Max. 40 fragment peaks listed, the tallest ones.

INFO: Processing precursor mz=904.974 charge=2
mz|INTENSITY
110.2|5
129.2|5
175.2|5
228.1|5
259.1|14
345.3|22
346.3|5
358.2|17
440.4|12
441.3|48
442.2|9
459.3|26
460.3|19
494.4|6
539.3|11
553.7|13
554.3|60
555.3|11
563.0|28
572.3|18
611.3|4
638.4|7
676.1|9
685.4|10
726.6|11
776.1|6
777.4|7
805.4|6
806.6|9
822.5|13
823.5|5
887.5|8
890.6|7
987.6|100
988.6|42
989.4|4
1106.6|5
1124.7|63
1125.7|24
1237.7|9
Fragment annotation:
175.2 y1+ +R
345.3 y3+ +GL
460.3 y4+ +D
777.4 y7+ +AMD
890.6 y8+ +I
987.6 y9+ +P
494.4 y9++
1124.7 y10+ +H
563.0 y10++
1237.7 y11+ +I
676.1 y12++ +L
726.6 y13++ +T
776.1 y14++ +V
259.1 b2+ +(fo)-MV
358.2 b3+ +V
459.3 b4+ +T
572.3 b5+ +L
685.4 b6+ +I
822.5 b7+ +H
1106.6 y10-H2O+
441.3 b4-H2O+
554.3 b5-H2O+
805.4 b7-NH3+
110.2 immonium H
442.2 b4-H2O+ M+1
555.3 b5-H2O+ M+1
823.5 b7+ M+1
988.6 y9+ M+1
1125.7 y10+ M+1
Peptide: (fo)-MVVTLIHPIAMDDGLR
Probability correct: 0.85
Modified residues: formylation on the N-terminus | Backbone bonds with an ion: 11 of 15 | Order not fixed by the main ion series: M1-V2, A10-D12, G14-L15

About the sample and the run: Digestion was done with trypsin. Peptides were fragmented with HCD and the spectra were recorded on Orbitrap Fusion. Expect fragment mass errors of up to 0.5 m/z.